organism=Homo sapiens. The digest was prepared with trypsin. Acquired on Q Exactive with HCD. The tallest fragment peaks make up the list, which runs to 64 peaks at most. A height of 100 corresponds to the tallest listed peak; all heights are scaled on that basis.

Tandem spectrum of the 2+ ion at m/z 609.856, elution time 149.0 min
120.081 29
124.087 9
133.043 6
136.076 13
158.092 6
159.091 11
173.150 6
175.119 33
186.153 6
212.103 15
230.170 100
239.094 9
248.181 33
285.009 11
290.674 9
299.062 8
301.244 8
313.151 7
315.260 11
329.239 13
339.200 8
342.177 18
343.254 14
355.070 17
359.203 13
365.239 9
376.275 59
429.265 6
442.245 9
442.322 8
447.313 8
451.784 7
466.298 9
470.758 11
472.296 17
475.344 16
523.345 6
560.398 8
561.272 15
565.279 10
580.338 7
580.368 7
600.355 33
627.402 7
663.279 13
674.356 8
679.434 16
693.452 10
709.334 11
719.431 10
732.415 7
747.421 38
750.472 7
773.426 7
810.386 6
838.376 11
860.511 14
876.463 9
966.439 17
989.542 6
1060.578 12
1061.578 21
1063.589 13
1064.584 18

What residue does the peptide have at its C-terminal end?
R, that is, arginine.

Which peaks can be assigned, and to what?
| m/z | ion |
|---|---|
| 175.12 | y(1) +R |
| 359.20 | y(3) +PS |
| 876.46 | y(7) |
| 343.25 | b(1) +[TMT6plex]-L |
| 472.30 | b(2) +E |
| 600.36 | b(3) +Q |
| 747.42 | b(4) +F |
| 860.51 | b(5) +I |
| 158.09 | y(1)-NH3 |
| 342.18 | y(3)-NH3 |
| 315.26 | a(1) |
| 719.43 | a(4) |
| 120.08 | Imm-F |
| 230.17 | tag ion |

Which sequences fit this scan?
[TMT6plex]-LEQFIPSR
Confidence: 98%
Alternative assignments: none